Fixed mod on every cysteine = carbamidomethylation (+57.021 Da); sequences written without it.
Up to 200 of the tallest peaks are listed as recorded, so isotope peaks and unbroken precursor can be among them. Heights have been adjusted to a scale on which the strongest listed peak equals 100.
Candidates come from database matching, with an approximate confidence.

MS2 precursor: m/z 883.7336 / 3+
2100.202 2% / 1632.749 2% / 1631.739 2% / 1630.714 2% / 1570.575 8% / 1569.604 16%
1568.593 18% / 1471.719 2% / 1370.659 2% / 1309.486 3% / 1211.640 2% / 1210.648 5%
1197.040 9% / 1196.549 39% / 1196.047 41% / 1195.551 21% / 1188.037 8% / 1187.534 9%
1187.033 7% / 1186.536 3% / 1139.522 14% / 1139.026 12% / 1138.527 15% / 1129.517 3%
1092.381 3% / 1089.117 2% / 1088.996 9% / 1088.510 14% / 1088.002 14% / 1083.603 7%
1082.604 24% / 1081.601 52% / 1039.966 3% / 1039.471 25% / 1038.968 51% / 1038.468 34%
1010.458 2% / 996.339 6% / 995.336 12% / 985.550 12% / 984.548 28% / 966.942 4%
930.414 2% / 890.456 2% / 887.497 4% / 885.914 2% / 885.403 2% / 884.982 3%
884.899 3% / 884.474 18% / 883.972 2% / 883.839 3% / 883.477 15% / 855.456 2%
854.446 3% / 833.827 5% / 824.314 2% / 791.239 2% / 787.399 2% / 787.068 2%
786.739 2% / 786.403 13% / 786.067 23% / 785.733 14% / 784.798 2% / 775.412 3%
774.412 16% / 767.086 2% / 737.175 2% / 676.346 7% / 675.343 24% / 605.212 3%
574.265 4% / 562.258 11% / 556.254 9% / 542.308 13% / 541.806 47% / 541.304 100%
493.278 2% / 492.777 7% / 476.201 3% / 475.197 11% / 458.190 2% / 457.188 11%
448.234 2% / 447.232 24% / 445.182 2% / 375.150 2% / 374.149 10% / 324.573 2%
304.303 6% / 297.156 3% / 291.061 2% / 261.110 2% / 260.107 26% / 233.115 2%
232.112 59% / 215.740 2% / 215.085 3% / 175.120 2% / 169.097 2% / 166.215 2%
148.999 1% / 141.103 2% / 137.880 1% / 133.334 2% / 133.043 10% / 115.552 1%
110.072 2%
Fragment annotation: 110.072 -> immonium H | 133.043 -> a1 | 175.120 -> y1 | 232.112 -> a2 | 233.115 -> a2 M+1 | 260.107 -> b2 | 261.110 -> b2 M+1 | 374.149 -> b3 | 375.150 -> b3 M+1 | 445.182 -> internal GSYH | 447.232 -> y4 | 448.234 -> y4 M+1 | 457.188 -> b4-H2O | 458.190 -> b4-H2O M+1 | 475.197 -> b4 | 476.201 -> b4 M+1 | 492.777 -> y9++ | 493.278 -> y9++ M+1 | 541.304 -> y10++ | 541.806 -> y10++ M+1 | 542.308 -> y10++ M+2 | 556.254 -> b5-H2O | 562.258 -> y5 | 574.265 -> b5 | 675.343 -> y6 | 676.346 -> y6 M+1 | 774.412 -> y7 | 775.412 -> y7 M+1 | 784.798 -> b13++ | 824.314 -> b14-H2O++ | 887.497 -> y8 | 984.548 -> y9 | 985.550 -> y9 M+1 | 1038.468 -> y18++ | 1038.968 -> y18++ M+1 | 1039.471 -> y18++ M+2 | 1039.966 -> y18++ M+3 | 1081.601 -> y10 | 1082.604 -> y10 M+1 | 1083.603 -> y10 M+2 | 1088.002 -> y19++ | 1088.510 -> y19++ M+1 | 1129.517 -> y20-H2O++ | 1138.527 -> y20++ | 1139.026 -> y20++ M+1 | 1139.522 -> y20++ M+2 | 1186.536 -> y21-H2O++ | 1187.033 -> y21-NH3++ | 1187.534 -> y21-NH3++ M+1 | 1188.037 -> y21-NH3++ M+2 | 1195.551 -> y21++ | 1196.047 -> y21++ M+1 | 1196.549 -> y21++ M+2 | 1210.648 -> y11 | 1211.640 -> y11 M+1 | 1471.719 -> y13 | 1568.593 -> b13 | 1569.604 -> b13 M+1 | 1631.739 -> y14 | 1632.749 -> y14 M+1
Suggested sequence: CVNTVGSYHCTCEPPLVLDGSQR (confident, 99%)
PTMs: only the fixed ones
Molecular formula: C109H173N33O38S3
Mass error: +0.3 ppm
Bonds covered: 15 of 22
Source protein: Latent-transforming growth factor beta-binding protein 4 (LTBP4, Q8N2S1)
Protein positions: 1312-1334
Organism: Homo sapiens
Observed mass: 2648.179 Da
Order taken from the database: C1-V2, G6-H9, T11-C12, G20-Q22

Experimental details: The sample was prepared from Homo sapiens. Sample details: strain: U2OS; material: cells; method: Q Exactive HF; fraction: F4. Proteolytic enzyme: trypsin. Fragmentation mode: HCD.